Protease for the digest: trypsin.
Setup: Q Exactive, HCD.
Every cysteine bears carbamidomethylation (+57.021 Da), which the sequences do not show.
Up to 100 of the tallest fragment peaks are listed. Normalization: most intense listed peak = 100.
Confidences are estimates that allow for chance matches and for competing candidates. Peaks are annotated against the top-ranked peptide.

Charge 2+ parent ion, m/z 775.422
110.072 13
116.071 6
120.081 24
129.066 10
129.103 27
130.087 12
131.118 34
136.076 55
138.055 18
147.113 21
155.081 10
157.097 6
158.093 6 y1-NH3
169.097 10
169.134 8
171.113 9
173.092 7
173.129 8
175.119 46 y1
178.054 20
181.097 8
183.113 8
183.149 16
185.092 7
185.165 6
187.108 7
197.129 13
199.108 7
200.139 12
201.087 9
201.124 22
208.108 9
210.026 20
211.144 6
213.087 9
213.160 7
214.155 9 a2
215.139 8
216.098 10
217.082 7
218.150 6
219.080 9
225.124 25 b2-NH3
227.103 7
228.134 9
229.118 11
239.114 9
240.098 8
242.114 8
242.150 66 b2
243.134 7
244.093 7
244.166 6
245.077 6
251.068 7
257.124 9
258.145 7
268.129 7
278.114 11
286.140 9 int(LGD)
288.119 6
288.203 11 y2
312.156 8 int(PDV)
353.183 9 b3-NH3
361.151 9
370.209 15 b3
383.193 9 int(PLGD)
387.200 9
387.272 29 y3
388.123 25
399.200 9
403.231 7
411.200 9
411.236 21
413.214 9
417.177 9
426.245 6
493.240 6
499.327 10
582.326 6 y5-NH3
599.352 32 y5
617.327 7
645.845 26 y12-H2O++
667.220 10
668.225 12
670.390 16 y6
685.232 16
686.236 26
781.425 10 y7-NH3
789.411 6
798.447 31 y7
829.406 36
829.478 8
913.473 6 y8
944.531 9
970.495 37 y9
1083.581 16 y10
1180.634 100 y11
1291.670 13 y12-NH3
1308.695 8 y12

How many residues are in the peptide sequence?
It contains 14 residues.

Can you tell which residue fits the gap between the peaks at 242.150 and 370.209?
Observed difference: 128.059. Matching residue: glutamine (Q). Residue mass: 128.059.

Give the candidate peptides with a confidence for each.
LQQPLGDQAPDVLR
Certainty: 0.99
Also possible: none